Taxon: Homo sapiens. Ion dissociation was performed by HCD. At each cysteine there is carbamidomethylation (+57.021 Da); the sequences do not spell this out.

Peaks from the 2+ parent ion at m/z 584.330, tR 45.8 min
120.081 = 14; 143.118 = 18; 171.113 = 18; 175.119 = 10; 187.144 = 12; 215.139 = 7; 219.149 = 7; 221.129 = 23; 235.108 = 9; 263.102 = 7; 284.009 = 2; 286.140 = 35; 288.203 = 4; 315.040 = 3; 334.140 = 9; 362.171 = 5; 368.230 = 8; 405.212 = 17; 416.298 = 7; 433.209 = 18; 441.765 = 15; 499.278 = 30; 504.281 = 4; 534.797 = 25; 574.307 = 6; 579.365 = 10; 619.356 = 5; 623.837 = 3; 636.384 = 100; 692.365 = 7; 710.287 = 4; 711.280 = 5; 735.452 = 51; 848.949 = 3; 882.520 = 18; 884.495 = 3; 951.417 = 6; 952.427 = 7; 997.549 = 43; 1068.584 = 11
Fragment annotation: {"y1": 175.119, "y2": 288.203, "y3": 416.298, "y4": 579.365, "y5": 636.384, "y6": 735.452, "y6 2+": 368.230, "y7": 882.520, "y7 2+": 441.765, "y8": 997.549, "y8 2+": 499.278, "y9": 1068.584, "y9 2+": 534.797, "b2": 171.113, "b3": 286.140, "b4": 433.209, "y5-NH3": 619.356, "a2": 143.118, "a4": 405.212, "int. DF-CO": 235.108, "int. DF": 263.102, "int. ADF": 334.140, "int. DFV": 362.171, "F immonium": 120.081}
Candidates, best first:
- VADFVGYKLR: secure
Theoretical neutral mass: 1166.6448 Da
Intensity explained: 83%
Backbone bonds with an ion: 9 of 9
From protein: Bcl-2-like protein 2 (BCL2L2, Q92843)
Protein positions: 14-23
Order taken from the database: none